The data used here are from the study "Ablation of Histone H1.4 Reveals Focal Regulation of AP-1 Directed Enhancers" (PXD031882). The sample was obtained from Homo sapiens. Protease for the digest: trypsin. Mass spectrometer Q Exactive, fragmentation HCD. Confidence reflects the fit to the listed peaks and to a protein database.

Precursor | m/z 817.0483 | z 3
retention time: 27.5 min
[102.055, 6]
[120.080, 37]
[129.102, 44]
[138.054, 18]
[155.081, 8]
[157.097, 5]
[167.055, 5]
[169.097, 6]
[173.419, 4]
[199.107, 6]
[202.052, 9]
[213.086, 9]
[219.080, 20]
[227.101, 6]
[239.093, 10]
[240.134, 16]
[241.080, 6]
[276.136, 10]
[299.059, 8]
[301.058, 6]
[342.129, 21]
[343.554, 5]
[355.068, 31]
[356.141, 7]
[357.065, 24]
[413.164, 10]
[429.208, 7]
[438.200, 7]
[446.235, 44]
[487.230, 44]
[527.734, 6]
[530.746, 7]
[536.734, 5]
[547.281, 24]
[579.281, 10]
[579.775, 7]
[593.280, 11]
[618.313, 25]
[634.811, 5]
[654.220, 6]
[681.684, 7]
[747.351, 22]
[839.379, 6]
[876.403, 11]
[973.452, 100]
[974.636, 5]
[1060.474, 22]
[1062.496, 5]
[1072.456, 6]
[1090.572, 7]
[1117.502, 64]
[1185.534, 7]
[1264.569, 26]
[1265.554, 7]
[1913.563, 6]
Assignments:
- y4+, 446.235
- y5+, 547.281
- y6+, 618.313
- y7+, 747.351
- y8+, 876.403
- y9+, 973.452
- y9++, 487.230
- y10+, 1060.474
- y10++, 530.746
- y11+, 1117.502
- y12+, 1264.569
- b2+, 219.080
- b11+, 1072.456
- b11++, 536.734
- b12+, 1185.534
- b12++, 593.280
- y4-NH3+, 429.208
- b2-CH4SO+, 155.081
- b11-H2O++, 527.734
- int(TP), 199.107
- int(PE), 227.101
- int(M(+15.99)K), 276.136
- int(PEE), 356.141
- imm E, 102.055
- imm F, 120.080
Interpretation: AM(+15.99)KPPGGESSNLFGSPEEATPSSR
Posterior probability: 90%
Elemental formula: C102H161N29O39S | Precursor mass error: +0.1 ppm | Organism: Homo sapiens | Order not fixed by the main ion series: A1-M2, K3-N11, P21-R24